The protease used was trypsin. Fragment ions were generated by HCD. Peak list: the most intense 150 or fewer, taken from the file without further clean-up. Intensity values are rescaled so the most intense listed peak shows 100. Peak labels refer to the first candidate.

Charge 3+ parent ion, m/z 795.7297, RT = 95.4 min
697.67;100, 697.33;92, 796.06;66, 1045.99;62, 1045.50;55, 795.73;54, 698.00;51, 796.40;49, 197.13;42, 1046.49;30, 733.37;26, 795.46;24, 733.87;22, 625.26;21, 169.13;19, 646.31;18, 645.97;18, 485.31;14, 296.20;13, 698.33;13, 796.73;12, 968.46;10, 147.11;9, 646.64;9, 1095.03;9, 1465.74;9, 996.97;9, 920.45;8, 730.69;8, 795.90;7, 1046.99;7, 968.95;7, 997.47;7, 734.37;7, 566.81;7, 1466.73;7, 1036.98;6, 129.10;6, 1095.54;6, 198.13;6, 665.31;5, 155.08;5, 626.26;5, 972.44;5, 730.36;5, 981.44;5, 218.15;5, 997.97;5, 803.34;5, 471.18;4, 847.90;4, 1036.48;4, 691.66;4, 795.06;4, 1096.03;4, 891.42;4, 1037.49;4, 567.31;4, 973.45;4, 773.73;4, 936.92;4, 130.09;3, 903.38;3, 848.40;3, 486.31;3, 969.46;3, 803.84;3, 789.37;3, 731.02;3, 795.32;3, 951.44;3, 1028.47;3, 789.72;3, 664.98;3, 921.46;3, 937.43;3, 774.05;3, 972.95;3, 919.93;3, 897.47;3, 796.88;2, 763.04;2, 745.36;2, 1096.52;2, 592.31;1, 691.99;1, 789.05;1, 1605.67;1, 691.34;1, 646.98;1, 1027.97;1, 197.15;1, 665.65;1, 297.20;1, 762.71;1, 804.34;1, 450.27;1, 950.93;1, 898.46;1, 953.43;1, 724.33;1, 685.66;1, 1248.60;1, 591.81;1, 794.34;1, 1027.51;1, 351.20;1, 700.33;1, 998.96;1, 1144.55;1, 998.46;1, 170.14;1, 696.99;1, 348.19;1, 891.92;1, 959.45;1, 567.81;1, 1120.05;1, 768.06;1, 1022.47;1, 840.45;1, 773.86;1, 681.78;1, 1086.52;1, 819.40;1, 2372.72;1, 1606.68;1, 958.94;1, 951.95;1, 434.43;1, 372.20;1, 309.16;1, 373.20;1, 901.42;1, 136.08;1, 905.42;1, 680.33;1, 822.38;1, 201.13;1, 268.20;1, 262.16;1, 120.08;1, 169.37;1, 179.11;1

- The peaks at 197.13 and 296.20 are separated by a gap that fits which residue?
  The distance between the peaks is 99.07, which fits the residue mass of valine (V), 99.07.

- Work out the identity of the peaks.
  [(147.11, "y1"), (218.15, "y2"), (485.31, "y5"), (372.20, "y7^2"), (840.45, "y8"), (897.47, "y9"), (591.81, "y11^2"), (1465.74, "y14"), (733.37, "y14^2"), (819.40, "y16^2"), (847.90, "y17^2"), (891.42, "y18^2"), (919.93, "y19^2"), (968.46, "y20^2"), (996.97, "y21^2"), (1045.50, "y22^2"), (697.33, "y22^3"), (1095.03, "y23^2"), (730.36, "y23^3"), (197.13, "b2"), (296.20, "b3"), (450.27, "b5"), (920.45, "b11"), (680.33, "b15^2"), (950.93, "b20^2"), (1027.97, "b22^2"), (1120.05, "b24^2"), (129.10, "y1-H2O"), (130.09, "y1-NH3"), (201.13, "y2-NH3"), (1036.48, "y22-H2O^2"), (1036.98, "y22-NH3^2"), (1086.52, "y23-NH3^2"), (169.13, "a2"), (268.20, "a3"), (789.72, "p-H2O^3"), (795.73, "p^3"), (155.08, "internal PG"), (309.16, "internal PGPG"), (351.20, "internal PVPG"), (471.18, "internal PGSGGN(+0.98)"), (170.14, "a2 M+1"), (198.13, "b2 M+1"), (297.20, "b3 M+1"), (486.31, "y5 M+1"), (592.31, "y11^2 M+1"), (697.67, "y22^3 M+1"), (698.00, "y22^3 M+2"), (698.33, "y22^3 M+3"), (730.69, "y23^3 M+1"), (731.02, "y23^3 M+2"), (733.87, "y14^2 M+1"), (734.37, "y14^2 M+2"), (796.06, "p^3 M+1"), (796.40, "p^3 M+2"), (796.73, "p^3 M+3"), (848.40, "y17^2 M+1"), (891.92, "y18^2 M+1"), (968.95, "y20^2 M+1"), (969.46, "y20^2 M+2"), (997.47, "y21^2 M+1"), (997.97, "y21^2 M+2"), (1028.47, "b22^2 M+1"), (1037.49, "y22-NH3^2 M+1"), (1045.99, "y22^2 M+1"), (1046.49, "y22^2 M+2"), (1046.99, "y22^2 M+3"), (1095.54, "y23^2 M+1")]

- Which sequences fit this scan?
  VPVPGPGSGGN(+0.98)GPEREGPEEPGLAK
ID confidence: confident, 99%